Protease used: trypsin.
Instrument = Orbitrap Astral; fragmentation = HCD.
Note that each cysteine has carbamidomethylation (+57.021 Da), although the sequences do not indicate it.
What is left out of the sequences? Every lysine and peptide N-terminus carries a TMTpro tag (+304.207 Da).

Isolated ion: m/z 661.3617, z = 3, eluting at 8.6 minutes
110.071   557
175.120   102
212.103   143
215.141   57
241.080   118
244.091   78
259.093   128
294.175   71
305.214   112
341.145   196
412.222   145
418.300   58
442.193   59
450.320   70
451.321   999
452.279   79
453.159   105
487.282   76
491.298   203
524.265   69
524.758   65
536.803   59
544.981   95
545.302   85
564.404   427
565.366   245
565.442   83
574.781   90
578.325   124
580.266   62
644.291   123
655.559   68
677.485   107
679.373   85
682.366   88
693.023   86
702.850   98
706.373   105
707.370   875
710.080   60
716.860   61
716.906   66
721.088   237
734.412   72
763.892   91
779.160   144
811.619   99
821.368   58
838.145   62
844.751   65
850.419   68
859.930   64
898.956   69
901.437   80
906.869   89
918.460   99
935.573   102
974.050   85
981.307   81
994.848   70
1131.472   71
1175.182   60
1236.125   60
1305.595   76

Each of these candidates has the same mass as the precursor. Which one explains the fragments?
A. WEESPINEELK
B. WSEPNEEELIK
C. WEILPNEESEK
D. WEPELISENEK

Chosen: B (WSEPNEEELIK). In terms of matched b and y ions, the counts are 3 for A, 9 for B, 2 for C and 3 for D.

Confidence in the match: high, 99%
Ions assigned: y1 (451.32) | y2 (564.40) | y3 (677.49) | y5 (935.57) | b1 (491.30) | b2 (578.33) | b3 (707.37) | b5 (918.46) | b8 (1305.60) | b5-NH3 (901.44) | a3 (679.37) | int. EPN (341.15) | intact tag (305.21)